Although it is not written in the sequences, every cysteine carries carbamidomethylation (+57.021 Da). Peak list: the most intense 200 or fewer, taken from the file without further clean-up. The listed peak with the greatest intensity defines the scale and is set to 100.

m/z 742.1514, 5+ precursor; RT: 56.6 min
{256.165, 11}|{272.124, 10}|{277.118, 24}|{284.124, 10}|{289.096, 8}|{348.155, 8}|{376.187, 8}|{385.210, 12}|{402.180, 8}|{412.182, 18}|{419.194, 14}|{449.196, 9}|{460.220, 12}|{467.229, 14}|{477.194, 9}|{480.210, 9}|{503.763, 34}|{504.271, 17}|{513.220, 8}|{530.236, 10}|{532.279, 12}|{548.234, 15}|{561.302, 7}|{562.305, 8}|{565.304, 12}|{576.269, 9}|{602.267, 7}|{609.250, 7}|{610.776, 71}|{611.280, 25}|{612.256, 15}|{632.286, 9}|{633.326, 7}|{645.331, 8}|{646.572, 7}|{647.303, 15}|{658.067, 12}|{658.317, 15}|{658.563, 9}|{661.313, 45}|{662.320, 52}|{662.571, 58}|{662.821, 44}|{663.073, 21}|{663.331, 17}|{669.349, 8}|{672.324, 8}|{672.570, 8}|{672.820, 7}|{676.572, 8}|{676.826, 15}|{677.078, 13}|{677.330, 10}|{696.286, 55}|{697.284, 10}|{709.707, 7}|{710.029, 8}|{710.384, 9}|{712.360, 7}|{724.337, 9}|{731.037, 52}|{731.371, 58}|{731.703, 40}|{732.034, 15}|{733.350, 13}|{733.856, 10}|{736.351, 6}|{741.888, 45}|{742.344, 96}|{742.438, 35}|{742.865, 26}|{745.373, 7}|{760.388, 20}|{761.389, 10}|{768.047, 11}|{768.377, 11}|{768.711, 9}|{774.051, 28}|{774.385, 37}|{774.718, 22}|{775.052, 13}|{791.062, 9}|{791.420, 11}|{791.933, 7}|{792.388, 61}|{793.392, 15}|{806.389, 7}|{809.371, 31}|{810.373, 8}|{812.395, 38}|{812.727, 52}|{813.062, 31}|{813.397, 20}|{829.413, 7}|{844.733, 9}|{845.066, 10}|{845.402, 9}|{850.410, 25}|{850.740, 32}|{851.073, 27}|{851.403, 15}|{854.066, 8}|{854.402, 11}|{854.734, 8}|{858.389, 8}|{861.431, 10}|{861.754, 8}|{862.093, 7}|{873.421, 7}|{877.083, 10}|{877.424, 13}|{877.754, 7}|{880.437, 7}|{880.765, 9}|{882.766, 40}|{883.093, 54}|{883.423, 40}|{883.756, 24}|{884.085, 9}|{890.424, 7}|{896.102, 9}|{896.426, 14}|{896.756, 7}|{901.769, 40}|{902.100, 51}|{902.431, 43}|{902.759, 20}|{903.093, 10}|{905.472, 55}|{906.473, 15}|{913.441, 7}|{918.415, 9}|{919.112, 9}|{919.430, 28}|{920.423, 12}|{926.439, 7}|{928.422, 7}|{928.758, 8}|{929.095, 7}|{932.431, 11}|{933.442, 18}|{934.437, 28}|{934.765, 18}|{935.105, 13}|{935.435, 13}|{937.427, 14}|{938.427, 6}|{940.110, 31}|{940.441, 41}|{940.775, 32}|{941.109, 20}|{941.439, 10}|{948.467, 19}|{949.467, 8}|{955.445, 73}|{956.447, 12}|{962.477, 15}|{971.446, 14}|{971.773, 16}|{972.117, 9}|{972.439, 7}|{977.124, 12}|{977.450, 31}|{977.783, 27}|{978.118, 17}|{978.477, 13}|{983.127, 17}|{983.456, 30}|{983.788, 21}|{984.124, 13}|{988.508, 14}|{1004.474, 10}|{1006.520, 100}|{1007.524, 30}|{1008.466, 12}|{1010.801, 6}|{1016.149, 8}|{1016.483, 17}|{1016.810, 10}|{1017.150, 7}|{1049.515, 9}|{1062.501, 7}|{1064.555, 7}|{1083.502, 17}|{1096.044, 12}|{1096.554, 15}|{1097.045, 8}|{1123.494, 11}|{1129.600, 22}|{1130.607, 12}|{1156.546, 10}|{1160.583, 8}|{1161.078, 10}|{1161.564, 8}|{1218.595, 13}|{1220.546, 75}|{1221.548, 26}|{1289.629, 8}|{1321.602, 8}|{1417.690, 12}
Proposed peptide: IAAEFEVEDGPNDEGEM[+15.9949]FERPAKPSDRIPGPYK (strong, 90%)
PTMs: oxidation on M17 | Theoretical neutral mass: 3705.7257 Da | Matched intensity: 36% | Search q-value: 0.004 | Species: Ectocarpus siliculosus
Interpreted peaks: 256.17 (b3), 272.12 (internal-AAE), 348.16 (internal-AEF), 376.19 (internal-FEV), 385.21 (b4), 419.19 (internal-AAEF), 532.28 (b5), 561.30 (y5), 565.30 (y10²⁺), 633.33 (a6), 661.31 (b6), 731.04 (y19³⁺), 731.37 (y19³⁺ M+1), 731.70 (y19³⁺ M+2), 732.03 (y19³⁺ M+3), 760.39 (b7), 761.39 (b7 M+1), 774.05 (y20³⁺), 774.39 (y20³⁺ M+1), 774.72 (y20³⁺ M+2), 775.05 (y20³⁺ M+3), 812.40 (y21³⁺), 812.73 (y21³⁺ M+1), 813.06 (y21³⁺ M+2), 813.40 (y21³⁺ M+3), 850.41 (y22³⁺), 850.74 (y22³⁺ M+1), 851.07 (y22³⁺ M+2), 851.40 (y22³⁺ M+3), 882.77 (y23³⁺), 883.09 (y23³⁺ M+1), 883.42 (y23³⁺ M+2), 883.76 (y23³⁺ M+3), 901.77 (y24³⁺), 902.10 (y24³⁺ M+1), 902.43 (y24³⁺ M+2), 902.76 (y24³⁺ M+3), 940.11 (y25³⁺), 940.44 (y25³⁺ M+1), 940.78 (y25³⁺ M+2), 941.11 (y25³⁺ M+3), 983.13 (y26³⁺), 983.46 (y26³⁺ M+1), 983.79 (y26³⁺ M+2), 984.12 (y26³⁺ M+3), 1004.47 (b9), 1016.15 (y27³⁺), 1016.48 (y27³⁺ M+1), 1016.81 (y27³⁺ M+2), 1017.15 (y27³⁺ M+3), 1096.04 (y19²⁺), 1096.55 (y19²⁺ M+1), 1129.60 (y10), 1130.61 (y10 M+1), 1160.58 (y20²⁺), 1161.08 (y20²⁺ M+1)
Probable second peptide in the scan: RYEITEITPDAQISEAM[+15.9949]DK, charge 3, m/z 742.69; its peaks: 480.21 (y4), 696.29 (y6), 792.39 (b6), 809.37 (y7), 905.47 (b7), 937.43 (y8), 1006.52 (b8), 1008.47 (y9), 1123.49 (y10), 1218.60 (b10), 1220.55 (y11), 1321.60 (y12), 1417.69 (b12)

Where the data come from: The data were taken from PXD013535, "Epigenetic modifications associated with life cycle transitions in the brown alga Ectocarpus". Derived from Ectocarpus siliculosus. Sample conditions: strain: Ec32; material: histones from isolated nuclei; extract: acid-extracted histones, SDS-PAGE gel band, protease digest. Protease for the digest: trypsin. Which instrument and fragmentation? Q Exactive HF-X and HCD.